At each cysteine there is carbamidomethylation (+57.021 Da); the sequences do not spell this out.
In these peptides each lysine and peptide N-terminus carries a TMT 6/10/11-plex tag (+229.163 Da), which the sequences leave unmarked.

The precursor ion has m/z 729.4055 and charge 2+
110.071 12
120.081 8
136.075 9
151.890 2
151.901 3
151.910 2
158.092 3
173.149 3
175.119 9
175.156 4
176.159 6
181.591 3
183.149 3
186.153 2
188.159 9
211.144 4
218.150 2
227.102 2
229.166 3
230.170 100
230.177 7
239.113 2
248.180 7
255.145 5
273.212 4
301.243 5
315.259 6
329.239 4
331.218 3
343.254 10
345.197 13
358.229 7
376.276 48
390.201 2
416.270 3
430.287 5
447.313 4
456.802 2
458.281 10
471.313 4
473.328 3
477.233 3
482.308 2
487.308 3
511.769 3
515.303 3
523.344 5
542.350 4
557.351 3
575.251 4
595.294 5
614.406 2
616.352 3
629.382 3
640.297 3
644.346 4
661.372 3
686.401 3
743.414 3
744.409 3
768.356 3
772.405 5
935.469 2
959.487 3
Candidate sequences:
1. DLGEQYFK | firm
Error: -0.2 ppm | Matched intensity: 54% | Bonds covered: 7 of 7 | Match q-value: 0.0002 | Precursor neutral mass: 1456.796 Da | Residues the ladder does not order: none
Fragment annotation:
  376.28 y1
  523.34 y2
  686.40 y3
  345.20 b1
  458.28 b2
  515.30 b3
  644.35 b4
  772.41 b5
  935.47 b6
  430.29 a2
  487.31 a3
  616.35 a4
  744.41 a5
  120.08 immonium F
  136.08 immonium Y
  230.17 tag ion

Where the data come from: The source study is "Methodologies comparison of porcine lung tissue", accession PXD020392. Sample origin: Sus scrofa domesticus. Recorded for this sample: material: lung tissue; tmt mix: control and hydrogen sulfide inhalation lung samples; fraction: fraction 4. Digestion protease: trypsin. The mass spectrometer used was Orbitrap Fusion Lumos, with HCD as the fragmentation method.